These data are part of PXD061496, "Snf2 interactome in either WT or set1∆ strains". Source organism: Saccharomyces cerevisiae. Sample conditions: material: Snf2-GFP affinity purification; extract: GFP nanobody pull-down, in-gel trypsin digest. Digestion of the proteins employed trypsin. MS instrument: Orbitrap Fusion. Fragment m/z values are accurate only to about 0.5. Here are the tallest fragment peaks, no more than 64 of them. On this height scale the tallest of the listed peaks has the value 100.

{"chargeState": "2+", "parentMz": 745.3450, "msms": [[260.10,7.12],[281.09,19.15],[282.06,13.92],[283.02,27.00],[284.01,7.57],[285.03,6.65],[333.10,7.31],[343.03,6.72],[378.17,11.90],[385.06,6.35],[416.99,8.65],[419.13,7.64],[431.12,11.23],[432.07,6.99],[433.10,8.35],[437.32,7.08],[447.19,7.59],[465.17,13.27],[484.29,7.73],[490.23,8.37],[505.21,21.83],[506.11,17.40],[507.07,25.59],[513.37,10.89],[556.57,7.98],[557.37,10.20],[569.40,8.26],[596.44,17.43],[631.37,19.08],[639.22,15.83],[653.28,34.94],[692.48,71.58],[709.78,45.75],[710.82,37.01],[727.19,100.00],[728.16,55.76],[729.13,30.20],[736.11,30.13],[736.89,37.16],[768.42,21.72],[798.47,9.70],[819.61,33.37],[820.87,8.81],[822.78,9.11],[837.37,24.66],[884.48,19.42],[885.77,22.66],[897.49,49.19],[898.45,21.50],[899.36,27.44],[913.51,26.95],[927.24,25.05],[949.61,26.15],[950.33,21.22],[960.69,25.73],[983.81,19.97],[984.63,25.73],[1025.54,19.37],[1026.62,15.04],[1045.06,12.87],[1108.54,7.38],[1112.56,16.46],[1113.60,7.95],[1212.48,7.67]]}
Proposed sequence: (+27.99)-WYSKEDYETLK
Match confidence: 90%
PTMs: formylation on the N-terminus
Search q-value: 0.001
From protein: Actin-related protein 7 (ARP7, Q12406)
Location: 454-464
Taxon: Saccharomyces cerevisiae
Precursor neutral mass: 1488.675 Da
Residues the ladder does not order: W1-Y2, E8-T9, L10-K11
Marked peaks:
897.49 → y_7
653.28 → y_5
736.11 → prec-18^2+
837.37 → b_6
768.42 → y_6
898.45 → y_7 M+1
1025.54 → y_8
1112.56 → y_9
1026.62 → y_8 M+1
465.17 → b_3
378.17 → b_2
513.37 → y_8^2+
490.23 → y_4
1113.60 → y_9 M+1
1212.48 → b_9-18
419.13 → b_6^2+
447.19 → b_3-18
260.10 → y_2
437.32 → a_3
385.06 → y_6^2+